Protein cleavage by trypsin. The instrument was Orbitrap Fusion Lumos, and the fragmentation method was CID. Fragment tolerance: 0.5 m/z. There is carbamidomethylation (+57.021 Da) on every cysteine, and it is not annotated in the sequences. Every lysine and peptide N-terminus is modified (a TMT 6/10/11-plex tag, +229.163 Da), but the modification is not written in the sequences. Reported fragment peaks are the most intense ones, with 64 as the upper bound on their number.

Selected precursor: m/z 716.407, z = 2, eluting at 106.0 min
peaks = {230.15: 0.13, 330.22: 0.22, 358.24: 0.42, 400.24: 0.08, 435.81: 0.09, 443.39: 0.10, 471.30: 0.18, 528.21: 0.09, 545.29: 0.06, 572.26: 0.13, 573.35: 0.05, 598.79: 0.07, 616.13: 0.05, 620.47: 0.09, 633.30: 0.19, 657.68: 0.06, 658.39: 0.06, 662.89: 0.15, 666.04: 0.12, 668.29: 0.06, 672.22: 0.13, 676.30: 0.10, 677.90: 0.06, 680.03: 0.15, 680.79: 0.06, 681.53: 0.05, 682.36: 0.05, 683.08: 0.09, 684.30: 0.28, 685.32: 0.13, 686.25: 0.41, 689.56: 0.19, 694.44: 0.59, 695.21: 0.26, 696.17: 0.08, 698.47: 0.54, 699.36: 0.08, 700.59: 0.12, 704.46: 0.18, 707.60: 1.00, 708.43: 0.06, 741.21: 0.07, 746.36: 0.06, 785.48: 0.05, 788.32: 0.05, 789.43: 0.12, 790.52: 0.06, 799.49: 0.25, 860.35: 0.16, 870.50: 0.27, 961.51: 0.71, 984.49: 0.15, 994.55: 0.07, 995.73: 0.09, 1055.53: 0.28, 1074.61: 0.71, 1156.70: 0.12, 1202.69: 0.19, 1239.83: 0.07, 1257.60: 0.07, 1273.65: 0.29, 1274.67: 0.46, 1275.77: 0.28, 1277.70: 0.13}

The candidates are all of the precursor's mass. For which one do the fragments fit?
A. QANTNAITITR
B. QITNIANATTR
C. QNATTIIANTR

B

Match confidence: 99%
Annotated peaks:
707.60	precursor-18^2
1074.61	y_10
961.51	y_9
358.24	b_1
686.25	b_4
1055.53	b_8
870.50	b_6
799.49	b_5
330.22	a_1
633.30	y_6
471.30	b_2
860.35	y_8
984.49	b_7
572.26	b_3
1156.70	b_9
443.39	a_2
1257.60	b_10
746.36	y_7
668.29	b_4-18
545.29	y_5-17
658.39	a_4
573.35	b_3 13C